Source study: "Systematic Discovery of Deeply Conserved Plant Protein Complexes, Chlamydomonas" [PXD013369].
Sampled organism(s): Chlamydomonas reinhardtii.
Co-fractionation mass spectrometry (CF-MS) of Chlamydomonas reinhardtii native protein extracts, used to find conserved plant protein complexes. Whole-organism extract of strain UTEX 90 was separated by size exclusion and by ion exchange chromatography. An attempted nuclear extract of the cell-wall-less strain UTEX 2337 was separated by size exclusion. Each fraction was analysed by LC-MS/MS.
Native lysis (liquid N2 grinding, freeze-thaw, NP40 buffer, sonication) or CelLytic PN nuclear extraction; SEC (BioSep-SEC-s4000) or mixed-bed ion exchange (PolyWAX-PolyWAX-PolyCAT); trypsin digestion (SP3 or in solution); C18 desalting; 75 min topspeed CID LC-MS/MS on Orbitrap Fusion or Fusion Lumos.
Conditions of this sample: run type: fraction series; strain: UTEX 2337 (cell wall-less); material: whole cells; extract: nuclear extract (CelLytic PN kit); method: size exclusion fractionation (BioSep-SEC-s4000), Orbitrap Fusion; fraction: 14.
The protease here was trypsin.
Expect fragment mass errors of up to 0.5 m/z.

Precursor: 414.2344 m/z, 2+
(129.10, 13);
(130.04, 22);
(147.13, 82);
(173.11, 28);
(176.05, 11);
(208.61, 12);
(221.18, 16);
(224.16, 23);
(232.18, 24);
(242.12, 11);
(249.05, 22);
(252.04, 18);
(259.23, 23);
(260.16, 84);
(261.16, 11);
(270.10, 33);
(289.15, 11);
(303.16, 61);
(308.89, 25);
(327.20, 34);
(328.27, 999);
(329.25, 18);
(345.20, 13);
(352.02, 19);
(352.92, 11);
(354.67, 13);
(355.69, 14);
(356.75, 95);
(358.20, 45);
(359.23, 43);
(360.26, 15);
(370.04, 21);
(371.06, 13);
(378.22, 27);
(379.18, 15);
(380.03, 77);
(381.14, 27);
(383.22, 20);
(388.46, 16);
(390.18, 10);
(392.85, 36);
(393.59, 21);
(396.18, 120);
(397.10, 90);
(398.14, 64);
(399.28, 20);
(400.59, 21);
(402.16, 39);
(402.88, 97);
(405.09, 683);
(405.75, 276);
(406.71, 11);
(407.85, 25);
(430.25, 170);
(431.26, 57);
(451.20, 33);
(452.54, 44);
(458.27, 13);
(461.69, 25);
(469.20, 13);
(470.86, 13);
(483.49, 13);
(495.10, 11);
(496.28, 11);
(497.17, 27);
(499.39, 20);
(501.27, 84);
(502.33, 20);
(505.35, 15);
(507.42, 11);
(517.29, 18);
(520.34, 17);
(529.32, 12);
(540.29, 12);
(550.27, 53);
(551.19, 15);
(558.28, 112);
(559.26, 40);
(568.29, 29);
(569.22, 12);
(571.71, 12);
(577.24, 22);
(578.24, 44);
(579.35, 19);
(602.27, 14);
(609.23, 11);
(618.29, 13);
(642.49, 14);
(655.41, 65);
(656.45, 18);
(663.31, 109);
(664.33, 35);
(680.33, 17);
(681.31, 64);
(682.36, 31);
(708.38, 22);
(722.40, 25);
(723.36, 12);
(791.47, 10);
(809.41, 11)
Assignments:
y1 +K	147.13
y2 +I	260.16
y3 +V	359.23
y5 +AQ	558.28
y6 +P	655.41
y6(2+)	328.27
y7(2+) +G	356.75
b2 +DG	173.11
b3 +P	270.10
b6 +AQV	568.29
b7 +I	681.31
y1-NH3	130.04
b5-H2O	451.20
b6-H2O	550.27
b7-H2O	663.31
precursor-H2O(2+)	405.09
y3 iso1	360.26
y5 iso1	559.26
b6 iso1	569.22
y6 iso1	656.45
b7 iso1	682.36
Best hit: DGPAQVIK
Assignment confidence: fair
Other possibilities: DGPQAVIK (speculative)
The order of two neighbouring residues is in doubt.
Observed mass: 826.454 Da